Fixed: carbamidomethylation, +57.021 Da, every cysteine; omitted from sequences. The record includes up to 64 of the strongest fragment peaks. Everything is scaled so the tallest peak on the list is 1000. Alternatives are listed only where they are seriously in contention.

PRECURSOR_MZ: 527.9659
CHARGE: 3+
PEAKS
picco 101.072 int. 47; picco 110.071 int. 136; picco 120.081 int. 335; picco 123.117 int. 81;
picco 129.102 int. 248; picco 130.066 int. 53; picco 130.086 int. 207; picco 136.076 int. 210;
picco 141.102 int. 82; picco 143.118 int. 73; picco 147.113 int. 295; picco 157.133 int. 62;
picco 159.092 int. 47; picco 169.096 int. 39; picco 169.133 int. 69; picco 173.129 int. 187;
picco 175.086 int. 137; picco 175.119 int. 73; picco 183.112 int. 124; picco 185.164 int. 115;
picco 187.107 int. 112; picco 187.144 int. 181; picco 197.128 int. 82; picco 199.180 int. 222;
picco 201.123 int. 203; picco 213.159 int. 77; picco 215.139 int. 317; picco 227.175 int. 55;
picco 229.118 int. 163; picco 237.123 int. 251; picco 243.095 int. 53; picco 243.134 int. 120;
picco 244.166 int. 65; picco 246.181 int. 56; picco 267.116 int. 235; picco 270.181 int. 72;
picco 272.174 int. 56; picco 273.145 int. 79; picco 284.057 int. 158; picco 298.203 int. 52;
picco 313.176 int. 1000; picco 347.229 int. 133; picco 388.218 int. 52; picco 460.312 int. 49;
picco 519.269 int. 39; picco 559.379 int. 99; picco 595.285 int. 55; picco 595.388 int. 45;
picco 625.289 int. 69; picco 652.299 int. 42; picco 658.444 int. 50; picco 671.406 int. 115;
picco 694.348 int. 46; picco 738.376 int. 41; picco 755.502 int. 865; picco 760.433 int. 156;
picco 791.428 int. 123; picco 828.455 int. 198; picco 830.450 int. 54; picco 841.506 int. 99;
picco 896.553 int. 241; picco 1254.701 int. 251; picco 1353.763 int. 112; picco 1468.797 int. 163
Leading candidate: LDVSDGVHVVTITVK
Chance of being right: 0.98
Elemental formula: C70H120N18O23; Calculated monoisotopic mass: 1580.8774 Da; Precursor error: -0.9 ppm; Matched intensity: 24%; Bond coverage: 8 of 14; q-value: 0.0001; From protein: FRAS1-related extracellular matrix protein 2a isoform X1 (frem2a, A0ACD6B5C5); Location: 851-865; Protein's organism: Danio rerio; Precursor neutral mass: 1580.876 Da
Fragment assignments: 147.113 y1, 1254.701 y12, 129.102 y1-H2O, 896.553 y8, 130.086 y1-NH3, 201.123 a2, 1468.797 y14, 229.118 b2, 110.071 immonium H, 347.229 y3, 1353.763 y13, 246.181 y2, 460.312 y4

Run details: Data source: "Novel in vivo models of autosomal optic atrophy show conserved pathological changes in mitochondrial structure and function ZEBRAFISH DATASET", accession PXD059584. The sample was prepared from Danio rerio. Experimental condition: material: larval heads. Enzyme: trypsin. Measurements were performed with Q Exactive as the instrument. Note that fragments of known charge are reported as if singly charged.